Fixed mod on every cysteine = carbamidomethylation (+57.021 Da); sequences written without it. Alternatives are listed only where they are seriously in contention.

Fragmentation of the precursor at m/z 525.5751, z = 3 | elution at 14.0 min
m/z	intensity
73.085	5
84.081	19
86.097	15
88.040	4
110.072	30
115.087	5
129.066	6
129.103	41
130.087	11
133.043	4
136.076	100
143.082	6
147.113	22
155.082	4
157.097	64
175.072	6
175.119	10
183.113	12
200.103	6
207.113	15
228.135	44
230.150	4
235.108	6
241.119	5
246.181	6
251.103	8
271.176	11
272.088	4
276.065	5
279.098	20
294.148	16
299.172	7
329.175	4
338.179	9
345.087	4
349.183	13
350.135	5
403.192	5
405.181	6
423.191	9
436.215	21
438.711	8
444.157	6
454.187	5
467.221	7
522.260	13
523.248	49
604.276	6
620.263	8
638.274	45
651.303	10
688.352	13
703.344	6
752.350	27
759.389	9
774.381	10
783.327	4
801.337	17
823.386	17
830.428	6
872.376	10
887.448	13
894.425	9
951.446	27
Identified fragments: y1 = 175.119, y3 = 349.183, y4 = 436.215, y5 = 523.248, y6 = 638.274, y7 = 801.337, y8 = 872.376, b5 = 604.276, b6 = 703.344, b7 = 774.381, y6-H2O = 620.263, y7-H2O = 783.327, int AYD = 350.135, imm. K-NH3 = 84.081, imm. L/I = 86.097, imm. D = 88.040, imm. C(cam) = 133.043, imm. Y = 136.076
Matches:
* LKDCSVAYDSSSSR [99%]
Mods: only the fixed ones; Formula: C63H103N19O26S; Calculated mass: 1573.7042 Da; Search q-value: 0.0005; From protein: DUF3383 family protein (GPY51_13675, A0A6L9JKJ2); Order not shown by the fragments: L1-S5
Likely co-fragmented peptide: VGAATEVEM[Oxidation]K [z=2] - y1 = 147.113, b2 = 157.097, b3 = 228.135, y2 = 294.148, b4 = 299.172, y3 = 423.191, y4 = 522.260, y5 = 651.303, y6 = 752.350, y7 = 823.386, y8 = 894.425, y9 = 951.446

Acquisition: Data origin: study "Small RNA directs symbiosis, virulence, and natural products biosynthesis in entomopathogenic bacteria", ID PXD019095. The sample was obtained from Photorhabdus laumondii. Proteins were proteolysed with trypsin. Instrument: Q Exactive.